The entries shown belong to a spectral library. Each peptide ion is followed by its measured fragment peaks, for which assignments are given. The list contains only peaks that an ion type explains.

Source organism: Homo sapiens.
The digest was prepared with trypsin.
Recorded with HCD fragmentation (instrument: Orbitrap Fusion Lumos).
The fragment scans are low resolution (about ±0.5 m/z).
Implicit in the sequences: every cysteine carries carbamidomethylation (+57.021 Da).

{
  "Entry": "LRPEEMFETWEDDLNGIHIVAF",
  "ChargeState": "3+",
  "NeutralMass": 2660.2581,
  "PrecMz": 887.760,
  "mzs": [159.03, 166.09, 237.08, 253.12, 270.13, 350.15, 586.32, 625.31, 756.36, 765.22, 870.51, 875.39, 903.44, 904.36, 1004.46, 1032.46, 1033.47, 1098.54, 1105.51, 1106.79, 1115.54, 1116.57, 1133.57, 1134.57, 1163.82, 1213.68, 1214.59, 1319.60, 1320.62, 1342.57, 1343.63],
  "intensities": [904, 726, 423, 294, 352, 138, 424, 222, 630, 210, 318, 142, 460, 259, 251, 871, 582, 194, 169, 637, 556, 357, 999, 617, 336, 644, 175, 408, 239, 181, 190],
  "assignment": ["W immonium", "y1", "y2", "b2-17", "b2", "b3-17 or y6^2", "y5", "b5", "b6 or y7", "y13^2", "y8", "a7", "b7", "b7 isotope", "a8", "b8", "b8 isotope", "y10", "a9", "b18^2", "b9-18", "b9-18 isotope", "b9", "b9 isotope", "b19^2", "y11", "y11 isotope", "b10", "b10 isotope", "y12", "y12 isotope"]
}
Probability correct: 99%